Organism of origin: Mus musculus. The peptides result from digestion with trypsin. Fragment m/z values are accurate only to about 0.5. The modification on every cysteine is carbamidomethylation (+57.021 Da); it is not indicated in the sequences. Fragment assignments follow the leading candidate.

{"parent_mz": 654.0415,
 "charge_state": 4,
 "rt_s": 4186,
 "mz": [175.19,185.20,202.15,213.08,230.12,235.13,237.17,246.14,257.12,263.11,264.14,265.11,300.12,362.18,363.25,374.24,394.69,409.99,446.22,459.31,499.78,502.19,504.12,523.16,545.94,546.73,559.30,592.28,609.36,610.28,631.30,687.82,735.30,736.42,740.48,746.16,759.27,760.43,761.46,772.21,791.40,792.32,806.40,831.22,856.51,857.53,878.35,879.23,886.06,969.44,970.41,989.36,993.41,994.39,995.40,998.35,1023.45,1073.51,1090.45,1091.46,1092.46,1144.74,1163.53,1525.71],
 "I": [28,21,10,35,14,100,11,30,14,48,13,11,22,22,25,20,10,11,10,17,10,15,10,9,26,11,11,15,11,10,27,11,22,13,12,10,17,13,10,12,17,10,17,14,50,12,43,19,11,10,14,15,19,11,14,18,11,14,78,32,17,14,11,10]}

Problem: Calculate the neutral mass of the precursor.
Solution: It is 2612.137 Da, since (m/z − 1.00728) × 4 gives that value.

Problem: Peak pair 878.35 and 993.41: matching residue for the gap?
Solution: Gap of 115.06 observed, consistent with residue mass 115.03 for aspartate (D).

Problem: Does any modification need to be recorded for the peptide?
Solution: No modification to report.

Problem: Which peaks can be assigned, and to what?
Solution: 235.13 a2 | 1090.45 y9 | 263.11 b2 | 878.35 y7 | 1091.46 y9 isotope | 246.14 y2 | 175.19 y1 | 631.30 y5 | 545.94 y9++ | 362.18 b3 | 374.24 y3 | 879.23 y7 isotope | 993.41 y8 | 791.40 y6 | 502.19 y4 | 994.39 y8 isotope | 792.32 y6 isotope

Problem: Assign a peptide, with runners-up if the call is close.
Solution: YVVISHTAGSFCNSPDSCEQQAR 0.99

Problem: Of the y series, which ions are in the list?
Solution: y1, y2, y3, y4, y5, y6, y7, y8 and y9.

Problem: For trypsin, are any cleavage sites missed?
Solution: No, none.

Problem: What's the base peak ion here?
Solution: You are looking at a2 at m/z 235.13, which corresponds to the first 2 residues (YV), charge 1+, minus CO.